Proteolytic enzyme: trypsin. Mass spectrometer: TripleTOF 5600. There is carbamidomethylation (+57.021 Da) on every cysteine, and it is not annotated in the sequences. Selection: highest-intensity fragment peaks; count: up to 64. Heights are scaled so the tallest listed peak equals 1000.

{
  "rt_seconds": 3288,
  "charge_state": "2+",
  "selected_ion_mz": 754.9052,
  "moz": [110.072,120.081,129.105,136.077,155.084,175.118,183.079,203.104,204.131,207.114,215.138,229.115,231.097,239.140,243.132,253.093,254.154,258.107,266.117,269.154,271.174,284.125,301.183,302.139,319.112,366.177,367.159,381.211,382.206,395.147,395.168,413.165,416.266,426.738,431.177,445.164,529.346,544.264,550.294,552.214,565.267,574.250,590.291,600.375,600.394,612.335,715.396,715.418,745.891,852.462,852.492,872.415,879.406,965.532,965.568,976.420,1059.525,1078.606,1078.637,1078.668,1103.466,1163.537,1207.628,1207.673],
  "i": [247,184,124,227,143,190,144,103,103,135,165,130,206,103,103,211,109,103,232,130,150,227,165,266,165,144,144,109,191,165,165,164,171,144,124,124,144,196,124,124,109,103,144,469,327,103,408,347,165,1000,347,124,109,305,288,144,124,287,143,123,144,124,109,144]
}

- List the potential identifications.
  EATELLHDALQIR (0.99)

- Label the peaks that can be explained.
  - immonium H, 110.072
- y1, 175.118
- b2-H2O, 183.079
- y2-NH3, 271.174
- b3-H2O, 284.125
- b3, 302.139
- int(LHD), 366.177
- b4-H2O, 413.165
- y3, 416.266
- y7^2, 426.738
- b4, 431.177
- y4, 529.346
- b5, 544.264
- y5, 600.375
- y6, 715.418
- p-H2O^2, 745.891
- y7, 852.462
- y8, 965.568
- y9, 1078.637
- y10, 1207.673

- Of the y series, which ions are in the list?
  y1, y3, y4, y5, y6, y7, y8, y9 and y10.